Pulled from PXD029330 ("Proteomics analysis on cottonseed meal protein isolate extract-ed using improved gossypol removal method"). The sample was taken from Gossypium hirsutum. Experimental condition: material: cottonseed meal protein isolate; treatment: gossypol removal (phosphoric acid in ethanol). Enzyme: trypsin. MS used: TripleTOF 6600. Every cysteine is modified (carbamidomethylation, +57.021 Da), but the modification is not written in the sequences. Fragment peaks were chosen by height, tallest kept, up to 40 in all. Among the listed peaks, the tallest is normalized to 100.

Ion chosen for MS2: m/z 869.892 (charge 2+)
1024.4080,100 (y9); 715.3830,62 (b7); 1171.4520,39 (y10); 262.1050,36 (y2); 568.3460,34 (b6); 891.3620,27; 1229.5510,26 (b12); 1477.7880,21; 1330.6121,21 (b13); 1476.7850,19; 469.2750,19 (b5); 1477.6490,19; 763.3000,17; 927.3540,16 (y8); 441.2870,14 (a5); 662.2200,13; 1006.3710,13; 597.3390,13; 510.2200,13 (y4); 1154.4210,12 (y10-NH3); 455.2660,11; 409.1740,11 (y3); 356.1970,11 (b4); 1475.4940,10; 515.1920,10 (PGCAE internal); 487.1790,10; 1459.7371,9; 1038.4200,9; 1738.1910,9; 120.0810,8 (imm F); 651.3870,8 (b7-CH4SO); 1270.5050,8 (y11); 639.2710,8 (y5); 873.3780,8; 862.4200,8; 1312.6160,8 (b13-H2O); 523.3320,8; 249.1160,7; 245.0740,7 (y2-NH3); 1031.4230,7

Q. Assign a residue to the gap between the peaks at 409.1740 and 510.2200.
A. That is a gap of 101.0460, so it matches threonine (T) (residue mass 101.0477).

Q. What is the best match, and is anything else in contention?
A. GIQGIVM[Oxidation]PGCAETFQD
Confidence: 99%

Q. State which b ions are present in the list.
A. b4, b5, b6, b7, b12 and b13.